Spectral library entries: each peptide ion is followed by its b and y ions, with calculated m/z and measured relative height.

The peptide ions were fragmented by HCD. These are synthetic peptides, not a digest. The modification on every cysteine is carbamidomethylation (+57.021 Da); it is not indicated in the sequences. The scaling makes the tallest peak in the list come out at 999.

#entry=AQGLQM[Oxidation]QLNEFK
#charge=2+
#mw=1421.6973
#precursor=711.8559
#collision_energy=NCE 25
      m/z     Abund     label
-----------------------------
  147.113       189        y1
  200.103       769        b2
  257.124       498        b3
  294.181       414        y2
  370.208       243        b4
  423.224       171        y3
  463.226        31    y7(2+)
  498.267       101        b5
  527.255       174    y8(2+)
  537.267       437        y4
  583.797        83    y9(2+)
  612.308       373   y10(2+)
  645.302        83        b6
  650.351       217        y5
  676.337       187   y11(2+)
  773.361        62        b7
  778.409       235        y6
  886.445       116        b8
  925.445       483        y7
 1000.488        53        b9
 1053.503       594        y8
 1129.531       116       b10
 1166.587       111        y9
 1223.609       999       y10
 1276.599        52       b11

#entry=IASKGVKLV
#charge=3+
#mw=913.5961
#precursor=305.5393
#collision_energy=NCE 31
      m/z     Abund     label
-----------------------------
  118.086       369        y1
  231.170       406        y2
  322.229       352    y6(2+)
  342.724       113    b7(2+)
  359.265       931        y3
  365.745       272    y7(2+)
  401.263       154    y8(2+)
  458.334        91        y4
  515.355       999        y5
  643.450       321        y6
  684.440        85        b7
  730.482        97        y7

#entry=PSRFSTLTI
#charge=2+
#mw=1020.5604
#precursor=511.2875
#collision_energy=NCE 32
      m/z     Abund     label
-----------------------------
  132.102       356        y1
  185.092        14        b2
  233.150       717        y2
  244.634         5    b4(2+)
  288.150        26    b5(2+)
  338.674       113    b6(2+)
  341.193        63        b3
  346.234         6        y3
  395.216        96    b7(2+)
  445.740       102    b8(2+)
  488.262        29        b4
  575.294        96        b5
  676.341       635        b6
  789.425       999        b7
  837.483        16        y7
  890.473       301        b8
  924.515        64        y8

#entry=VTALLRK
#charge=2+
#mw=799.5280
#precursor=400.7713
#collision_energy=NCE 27
      m/z     Abund     label
-----------------------------
  147.113       638        y1
  201.123       642        b2
  272.160       277        b3
  300.713       162    y5(2+)
  303.214        47        y2
  351.237       543    y6(2+)
  385.245        33        b4
  416.298       316        y3
  529.382       275        y4
  600.419       999        y5
  654.430       199        b6
  701.467       599        y6

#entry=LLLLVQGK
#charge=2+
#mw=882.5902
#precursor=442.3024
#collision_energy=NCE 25
      m/z     Abund     label
-----------------------------
  147.113         5        y1
  204.134        32        y2
  227.175       559        b2
  272.676         2    y5(2+)
  329.218        45    y6(2+)
  332.193        83        y3
  340.259        97        b3
  385.760        13    y7(2+)
  431.261       182        y4
  453.344        11        b4
  544.345       289        y5
  552.412         4        b5
  657.429       999        y6
  680.471         2        b6
  770.513       129        y7

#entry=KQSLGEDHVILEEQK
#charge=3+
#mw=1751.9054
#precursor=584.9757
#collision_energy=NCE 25
      m/z     Abund     label
-----------------------------
  147.113       149        y1
  257.161       149        b2
  275.171       331        y2
  344.193        17        b3
  380.216        12    y6(2+)
  404.214        85        y3
  429.750        21    y7(2+)
  448.217       931    b8(2+)
  457.277        22        b4
  497.751       999    b9(2+)
  498.280       129    y8(2+)
  514.298         6        b5
  533.257       117        y4
  554.293       342   b10(2+)
  555.793       249    y9(2+)
  610.835       158   b11(2+)
  620.314        11   y10(2+)
  643.341        81        b6
  646.341       272        y5
  648.825        84   y11(2+)
  675.357       158   b12(2+)
  705.367        65   y12(2+)
  739.878       341   b13(2+)
  748.883       538   y13(2+)
  758.368       105        b7
  759.425       533        y6
  803.907       194   b14(2+)
  812.912       474   y14(2+)
  858.493       156        y7
  895.427        82        b8
  994.495        18        b9
  995.552         8        y8
 1107.579        10       b10
 1110.579         7        y9
 1220.663         4       b11
 1296.643         6       y11
 1478.749         6       b13

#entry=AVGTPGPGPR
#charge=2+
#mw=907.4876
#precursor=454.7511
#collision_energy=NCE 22
      m/z     Abund     label
-----------------------------
  171.113       341        b2
  175.119         1        y1
  228.134        52        b3
  242.137         1    y5(2+)
  272.172         3        y2
  290.664       123    y6(2+)
  329.182       394        b4
  341.188        40    y7(2+)
  369.698        27    y8(2+)
  419.233        30    y9(2+)
  426.246        26        y4
  483.267        34        y5
  580.309       999        b7
  580.320       999        y6
  681.368        30        y7
  738.389       651        y8
  837.458         4        y9

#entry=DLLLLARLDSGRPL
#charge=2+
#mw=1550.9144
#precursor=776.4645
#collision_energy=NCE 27
      m/z     Abund     label
-----------------------------
  132.102       194        y1
  229.118       251        b2
  229.155       375        y2
  342.202       204        b3
  455.286       120        b4
  529.309       889        y5
  662.391       999   b12(2+)
  718.951       903   y13(2+)
 1023.620       725        b9

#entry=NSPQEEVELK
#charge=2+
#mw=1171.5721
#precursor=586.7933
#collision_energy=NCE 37
      m/z     Abund     label
-----------------------------
  147.113       690        y1
  202.082       478        b2
  260.197       984        y2
  299.135        97        b3
  389.239       321        y3
  427.194         7        b4
  437.729        19    y7(2+)
  486.256       999    y8(2+)
  488.308       386        y4
  529.772        19    y9(2+)
  617.350       294        y5
  746.393       733        y6
  874.452       434        y7
  971.504       548        y8
 1058.536        11        y9

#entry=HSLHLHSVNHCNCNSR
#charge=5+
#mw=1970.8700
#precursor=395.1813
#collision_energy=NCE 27
      m/z     Abund     label
-----------------------------
  175.119       328        y1
  225.098       277        b2
  238.124        63    b4(2+)
  242.466       125    b6(3+)
  262.151       999        y2
  268.616        48    y4(2+)
  338.182        65        b3
  363.196       433    b6(2+)
  376.194       652        y3
  388.200       191   b10(3+)
  406.712       285    b7(2+)
  441.544       258   b11(3+)
  456.246        72    b8(2+)
  475.241       211        b4
  479.558       748   b12(3+)
  513.267       499    b9(2+)
  536.225        63        y4
  581.797       204   b10(2+)
  588.325       233        b5
 1025.528        59        b9

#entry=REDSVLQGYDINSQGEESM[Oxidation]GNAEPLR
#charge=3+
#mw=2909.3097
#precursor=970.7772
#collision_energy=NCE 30
      m/z     Abund     label
-----------------------------
  175.119       231        y1
  288.203        20        y2
  385.256       999        y3
  401.178       100        b3
  443.225        77    b8(2+)
  488.210        64        b4
  514.298       220        y4
  582.270        81   b10(2+)
  585.336       169        y5
  587.278       335        b5
  653.291        31   y12(2+)
  699.378        84        y6
  700.362       549        b6
  739.350        92   b13(2+)
  756.400       390        y7
  760.836        21   y14(2+)
  828.421       699        b7
  831.890        58   b15(2+)
  885.442       213        b8
  990.467       306        y9
 1048.506       290        b9
 1119.510       191       y10
 1163.533       768       b10
 1248.552        73       y11
 1276.617       267       b11
 1305.574       320       y12
 1390.660       176       b12
 1433.633        74       y13
 1477.692        67       b13
 1520.665        80       y14
 1605.750        39       b14
 1634.708        35       y15

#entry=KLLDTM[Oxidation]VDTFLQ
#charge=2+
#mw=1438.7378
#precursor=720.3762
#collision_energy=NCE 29
      m/z     Abund     label
-----------------------------
  147.076       999        y1
  242.186        16        b2
  260.160       480        y2
  355.270        33        b3
  359.694         6    b6(2+)
  407.229        19        y3
  409.228         4    b7(2+)
  466.742         9    b8(2+)
  470.297        45        b4
  517.265       120    b9(2+)
  571.345        18        b5
  590.800        28   b10(2+)
  647.342        14   b11(2+)
  718.380        38        b6
  817.449        57        b7
  932.476        51        b8
 1033.523       125        b9
 1180.592       278       b10
 1293.676       154       b11

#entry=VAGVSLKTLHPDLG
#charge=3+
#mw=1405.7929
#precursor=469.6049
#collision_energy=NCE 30
      m/z     Abund     label
-----------------------------
  171.113       364        b2
  189.123       105        y2
  228.134       115        b3
  304.150        40        y3
  326.177       277    y6(2+)
  401.203       999        y4
  414.235        10        b5
  440.748        31    y8(2+)
  497.290        29    y9(2+)
  503.806        34   b10(2+)
  538.262       121        y5
  540.806       249   y10(2+)
  590.340        57   y11(2+)
  609.846       138   b12(2+)
  618.851       609   y12(2+)
  651.346        33        y6
  654.370       986   y13(2+)
  752.394       170        y7
  869.545         8        b9
  880.489       212        y8
  993.573        71        y9
 1006.604        25       b10
 1080.605       109       y10

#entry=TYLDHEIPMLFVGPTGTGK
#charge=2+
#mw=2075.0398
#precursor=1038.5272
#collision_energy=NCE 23
      m/z     Abund     label
-----------------------------
  362.203        29        y4
  560.304        70        y6
  617.325       277        y7
  630.288       114        b5
  716.394        93        y8
  759.331       303        b6
  792.416       292   y15(2+)
  849.930       116   y16(2+)
  863.462       160        y9
  872.415       999        b7
  906.472       163   y17(2+)
 1204.639       990       y12
 1213.592       120       b10
 1317.724       194       y13
 1360.661        93       b11
 1446.766        30       y14
 1459.729       164       b12